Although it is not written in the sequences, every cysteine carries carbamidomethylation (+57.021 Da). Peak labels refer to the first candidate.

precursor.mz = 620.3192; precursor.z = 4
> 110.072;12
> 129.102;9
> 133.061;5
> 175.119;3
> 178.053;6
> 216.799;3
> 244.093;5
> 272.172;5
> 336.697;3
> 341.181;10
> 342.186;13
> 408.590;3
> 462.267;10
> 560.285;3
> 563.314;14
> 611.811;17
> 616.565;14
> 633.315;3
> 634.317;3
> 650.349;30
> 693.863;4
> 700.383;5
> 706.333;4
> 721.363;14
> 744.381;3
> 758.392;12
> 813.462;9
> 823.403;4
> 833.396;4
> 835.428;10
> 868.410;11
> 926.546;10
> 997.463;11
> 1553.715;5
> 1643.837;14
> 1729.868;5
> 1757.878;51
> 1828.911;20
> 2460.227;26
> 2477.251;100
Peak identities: 175.12 [y1 +R] | 462.27 [y4 +STV] | 563.31 [y5 +T] | 650.35 [y6 +S] | 835.43 [y8 +NA] | 833.40 [y15²⁺] | 700.38 [b6] | 813.46 [b7 +I] | 926.55 [b8 +L] | 693.86 [b12²⁺] | 758.39 [b13²⁺ +E] | 1643.84 [b14 +Q] | 1757.88 [b15 +N] | 1828.91 [b16 +A] | 633.32 [y6-NH3] | 342.19 [b6-NH3²⁺] | 1729.87 [a15] | 110.07 [immonium H]
Call: AMDRILILHADHEQNASTSTVR
Conf.: 0.99
Close rivals: nothing close
Mods: none | Chemical formula: C103H172N34O35S | Monoisotopic mass: 2477.2445 Da | Species: Escherichia coli | Measured neutral mass: 2477.248 Da | Stretches of unproven order: A1-L6, H9-H12, S19-V21

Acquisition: The sample is from Escherichia coli. Conditions of this sample: strain: chi1488 (minicell-producing); material: minicells (cell poles); extract: anti-GFP pull-down of MS2-GFP-bound RNA, on-bead tryptic digest. enzyme=trypsin. The data come from Q Exactive Plus. These are deconvoluted peaks, so an ion of higher charge, the precursor included, can appear at its 1+ m/z.